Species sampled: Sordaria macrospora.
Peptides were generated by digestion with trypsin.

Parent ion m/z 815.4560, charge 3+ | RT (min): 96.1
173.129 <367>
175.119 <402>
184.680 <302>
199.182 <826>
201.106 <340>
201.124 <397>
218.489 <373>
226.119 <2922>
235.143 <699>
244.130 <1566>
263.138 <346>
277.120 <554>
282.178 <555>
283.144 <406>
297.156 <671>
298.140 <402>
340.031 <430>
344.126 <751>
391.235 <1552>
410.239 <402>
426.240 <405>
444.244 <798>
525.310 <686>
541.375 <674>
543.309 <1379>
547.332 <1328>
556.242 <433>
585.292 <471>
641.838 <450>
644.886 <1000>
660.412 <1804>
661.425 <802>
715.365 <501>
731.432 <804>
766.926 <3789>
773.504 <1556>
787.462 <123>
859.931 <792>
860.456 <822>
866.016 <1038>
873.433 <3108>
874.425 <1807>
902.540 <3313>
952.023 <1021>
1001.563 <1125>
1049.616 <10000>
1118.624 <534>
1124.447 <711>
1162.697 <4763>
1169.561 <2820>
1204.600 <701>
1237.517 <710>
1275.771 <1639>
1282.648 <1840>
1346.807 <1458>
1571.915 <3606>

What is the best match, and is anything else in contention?
KDTVVGDGTPQALIFELLRPFK
Confidence in the match: 99%

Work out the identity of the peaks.
173.13 int(TV-CO)
201.12 int(TV)
226.12 b2-H2O
244.13 b2
277.12 int(FE)
297.16 int(PQA)
391.24 y3
410.24 int(PQAL)
426.24 b4-H2O
444.24 b4
525.31 y8(2+)
543.31 b5
547.33 y4
585.29 b12(2+)
641.84 b13(2+)
660.41 y5
715.37 b7
773.50 y6
873.43 b9
902.54 y7
1049.62 y8
1162.70 y9
1169.56 b12
1275.77 y10
1282.65 b13
1346.81 y11
1571.92 y13

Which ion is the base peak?
m/z 1049.616 represents y8, namely the last 8 residues (FELLRPFK), charge 1+.

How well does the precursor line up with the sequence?
Expected m/z 815.4564; deviation -0.5 ppm.

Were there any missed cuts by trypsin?
The enzyme failed to cut after K1, giving a count of 1.

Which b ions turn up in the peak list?
b2, b4, b5, b7, b9, b12 and b13.